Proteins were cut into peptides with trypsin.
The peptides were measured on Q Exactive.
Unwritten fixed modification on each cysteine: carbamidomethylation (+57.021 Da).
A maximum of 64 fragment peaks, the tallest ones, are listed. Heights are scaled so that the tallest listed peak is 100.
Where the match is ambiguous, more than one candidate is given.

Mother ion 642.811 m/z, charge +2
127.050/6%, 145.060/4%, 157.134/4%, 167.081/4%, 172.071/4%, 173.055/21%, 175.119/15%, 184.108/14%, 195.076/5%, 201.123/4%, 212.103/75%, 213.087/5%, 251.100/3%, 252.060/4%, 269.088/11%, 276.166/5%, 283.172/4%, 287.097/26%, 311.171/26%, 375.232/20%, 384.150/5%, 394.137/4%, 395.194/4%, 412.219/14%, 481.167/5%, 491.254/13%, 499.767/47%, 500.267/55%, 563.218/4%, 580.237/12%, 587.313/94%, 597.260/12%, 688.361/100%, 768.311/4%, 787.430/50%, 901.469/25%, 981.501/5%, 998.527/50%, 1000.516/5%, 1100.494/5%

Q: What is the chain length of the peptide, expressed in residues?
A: 12 amino acid residues.

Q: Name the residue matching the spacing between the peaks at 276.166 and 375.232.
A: Observed 99.066, residue mass 99.068, matched to valine (V).

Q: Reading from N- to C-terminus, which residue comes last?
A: It is arginine (R).

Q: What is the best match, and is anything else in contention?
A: DGNPNVTPDVTR
Est. probability: 0.99

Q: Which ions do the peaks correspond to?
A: 145.060 is a(2); 172.071 is internal GN; 173.055 is b(2); 175.119 is y(1); 184.108 is internal NP-28; 201.123 is internal VT; 212.103 is internal NP; 213.087 is internal PD; 269.088 is b(3)-18; 276.166 is y(2); 287.097 is b(3); 311.171 is internal PNV; 375.232 is y(3); 384.150 is b(4); 412.219 is internal PNVT; 481.167 is b(5)-17; 491.254 is y(9)-17^2; 499.767 is y(9)^2; 500.267 is y(9)^2 isotope; 580.237 is b(6)-17; 587.313 is y(5); 597.260 is b(6); 688.361 is y(6); 787.430 is y(7); 901.469 is y(8); 981.501 is y(9)-17; 998.527 is y(9)